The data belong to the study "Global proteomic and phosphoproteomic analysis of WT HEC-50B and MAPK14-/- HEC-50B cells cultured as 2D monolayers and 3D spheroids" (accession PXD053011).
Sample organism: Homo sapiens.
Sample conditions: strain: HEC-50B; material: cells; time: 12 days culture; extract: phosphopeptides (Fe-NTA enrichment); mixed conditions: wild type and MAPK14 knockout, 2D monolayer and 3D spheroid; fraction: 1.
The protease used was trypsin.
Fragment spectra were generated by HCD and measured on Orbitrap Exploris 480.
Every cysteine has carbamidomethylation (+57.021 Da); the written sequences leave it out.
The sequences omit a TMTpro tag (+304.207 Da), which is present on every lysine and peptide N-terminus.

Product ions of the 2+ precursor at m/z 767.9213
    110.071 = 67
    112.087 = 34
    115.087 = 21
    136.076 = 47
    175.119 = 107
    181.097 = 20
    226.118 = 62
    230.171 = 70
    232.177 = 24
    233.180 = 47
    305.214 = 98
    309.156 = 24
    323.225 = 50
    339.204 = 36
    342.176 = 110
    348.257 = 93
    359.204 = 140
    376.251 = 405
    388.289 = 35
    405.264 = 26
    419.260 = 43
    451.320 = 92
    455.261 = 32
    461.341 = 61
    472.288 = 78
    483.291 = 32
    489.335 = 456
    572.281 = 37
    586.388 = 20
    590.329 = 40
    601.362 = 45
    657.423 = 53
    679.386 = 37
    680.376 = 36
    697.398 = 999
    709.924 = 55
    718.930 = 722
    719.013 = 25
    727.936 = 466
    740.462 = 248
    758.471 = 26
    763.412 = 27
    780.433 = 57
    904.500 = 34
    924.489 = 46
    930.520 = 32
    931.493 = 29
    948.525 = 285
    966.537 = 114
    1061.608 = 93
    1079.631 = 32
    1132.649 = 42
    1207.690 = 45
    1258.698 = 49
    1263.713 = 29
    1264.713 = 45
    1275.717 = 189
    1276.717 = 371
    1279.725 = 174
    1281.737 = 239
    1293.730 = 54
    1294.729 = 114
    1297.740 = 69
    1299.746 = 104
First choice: ALPAT[Phospho]PQLPSR, probability 0.99
Modifications: phosphorylation on T5
Molecular formula: C59[13C]7H113N16[15N]2O21P
Calculated mass: 1533.8241 Da
Precursor mass error: +2.6 ppm
Share of listed intensity explained: 58%
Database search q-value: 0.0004
Neutral mass: 1533.828 Da
Annotation:
697.398,y6
718.930,precursor-H3PO4++
489.335,b2
376.251,b1
948.525,y9-H3PO4
740.462,b5-H3PO4
359.204,y3
342.176,y3-NH3
175.119,y1
305.214,whole tag
1061.608,y10-H3PO4
348.257,a1
472.288,y4
226.118,internal-PQ
461.341,a2
780.433,y7-H3PO4
657.423,b4
679.386,y6-H2O
680.376,y6-NH3
339.204,internal-PQL
112.087,Imm-R-NH3
455.261,y4-NH3
586.388,b3